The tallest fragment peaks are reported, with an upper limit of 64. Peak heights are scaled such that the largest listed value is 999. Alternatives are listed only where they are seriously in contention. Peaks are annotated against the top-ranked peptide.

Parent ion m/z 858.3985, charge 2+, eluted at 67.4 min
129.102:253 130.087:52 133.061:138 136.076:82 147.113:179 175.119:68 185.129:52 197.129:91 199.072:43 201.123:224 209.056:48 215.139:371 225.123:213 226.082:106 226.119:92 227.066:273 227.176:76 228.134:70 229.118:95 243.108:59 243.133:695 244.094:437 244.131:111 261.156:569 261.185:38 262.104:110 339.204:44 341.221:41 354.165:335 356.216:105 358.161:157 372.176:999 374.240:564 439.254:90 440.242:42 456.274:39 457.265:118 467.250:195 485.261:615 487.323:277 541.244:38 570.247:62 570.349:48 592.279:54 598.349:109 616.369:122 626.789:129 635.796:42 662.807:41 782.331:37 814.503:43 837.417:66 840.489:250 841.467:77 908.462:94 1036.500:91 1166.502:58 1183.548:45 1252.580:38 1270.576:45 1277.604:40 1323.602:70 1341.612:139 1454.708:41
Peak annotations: 243.13 [b2+]; 244.09 [y2-H2O+]; 215.14 [a2+]; 225.12 [b2-H2O+]; 358.16 [b3+]; 1341.61 [b12+]; 133.06 [y1+]; 626.79 [b11-H2O++]; 262.10 [y2+]; 908.46 [b8+]; 1036.50 [b9+]; 1323.60 [b12-H2O+]; 837.42 [b7+]; 1166.50 [b10-NH3+]; 592.28 [b10++]; 1183.55 [b10+]; 1270.58 [b11+]; 635.80 [b11++]; 1454.71 [b13+]; 662.81 [b12-NH3++]; 1252.58 [b11-H2O+]
Possible peptides:
1) IEDLTQHAQM(+15.99)SAIEN | confident
PTMs: oxidation on M10 | Formula: C70H114N20O28S | Calculated monoisotopic mass: 1714.7832 Da | Explained intensity: 31% | Bonds covered: 10 of 14 | Organism: Caenorhabditis elegans | Observed mass: 1714.782 Da | Peptide ends: one end was not made by the enzyme

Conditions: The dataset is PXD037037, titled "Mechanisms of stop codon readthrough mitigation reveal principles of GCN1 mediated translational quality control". Organisms in this study: Caenorhabditis elegans and Homo sapiens. Digestion was done with trypsin. Instrument used: Q Exactive HF. Fragmentation used: HCD.